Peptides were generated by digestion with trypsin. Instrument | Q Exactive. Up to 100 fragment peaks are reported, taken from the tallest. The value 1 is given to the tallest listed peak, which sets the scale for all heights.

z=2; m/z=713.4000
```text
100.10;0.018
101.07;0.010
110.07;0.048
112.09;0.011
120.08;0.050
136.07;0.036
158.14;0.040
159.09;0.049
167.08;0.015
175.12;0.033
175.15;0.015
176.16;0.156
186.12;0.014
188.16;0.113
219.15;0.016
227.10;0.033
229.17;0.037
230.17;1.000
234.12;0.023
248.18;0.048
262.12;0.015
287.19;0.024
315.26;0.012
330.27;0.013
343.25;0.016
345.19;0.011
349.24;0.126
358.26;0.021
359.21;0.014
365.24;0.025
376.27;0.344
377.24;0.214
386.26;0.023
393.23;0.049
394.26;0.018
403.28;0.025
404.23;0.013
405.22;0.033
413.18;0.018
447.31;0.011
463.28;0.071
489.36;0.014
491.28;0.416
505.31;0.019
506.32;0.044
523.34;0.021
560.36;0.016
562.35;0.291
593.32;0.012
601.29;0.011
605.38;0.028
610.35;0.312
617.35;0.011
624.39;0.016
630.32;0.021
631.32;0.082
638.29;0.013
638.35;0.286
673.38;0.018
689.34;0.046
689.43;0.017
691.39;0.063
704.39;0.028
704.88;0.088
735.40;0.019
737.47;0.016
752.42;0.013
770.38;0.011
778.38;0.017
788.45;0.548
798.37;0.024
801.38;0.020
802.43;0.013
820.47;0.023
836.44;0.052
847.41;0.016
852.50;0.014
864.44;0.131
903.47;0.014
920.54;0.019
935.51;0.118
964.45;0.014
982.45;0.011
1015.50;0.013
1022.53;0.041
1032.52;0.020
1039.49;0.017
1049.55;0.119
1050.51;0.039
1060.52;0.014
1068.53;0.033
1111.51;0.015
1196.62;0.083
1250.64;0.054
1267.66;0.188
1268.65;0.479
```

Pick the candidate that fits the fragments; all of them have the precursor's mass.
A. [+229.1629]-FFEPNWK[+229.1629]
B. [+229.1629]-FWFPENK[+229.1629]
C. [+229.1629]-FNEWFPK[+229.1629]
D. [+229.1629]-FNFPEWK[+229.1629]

Candidate D.

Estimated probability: 99%
Assigned peaks: y1 376.27, y2 562.35, y3 691.39, y4 788.45, y5 935.51, y6 1049.55, b1 377.24, b2 491.28, b3 638.35, b4 735.40, b5 864.44, y1-H2O 358.26, y3-H2O 673.38, b5-NH3 847.41, a1 349.24, a2 463.28, a3 610.35, a5 836.44, precursor-H2O(2+) 704.39, precursor-NH3(2+) 704.88, int PE 227.10, int NF-CO 234.12, int NF 262.12, int PEW 413.18, immonium F 120.08, immonium W 159.09, whole tag 230.17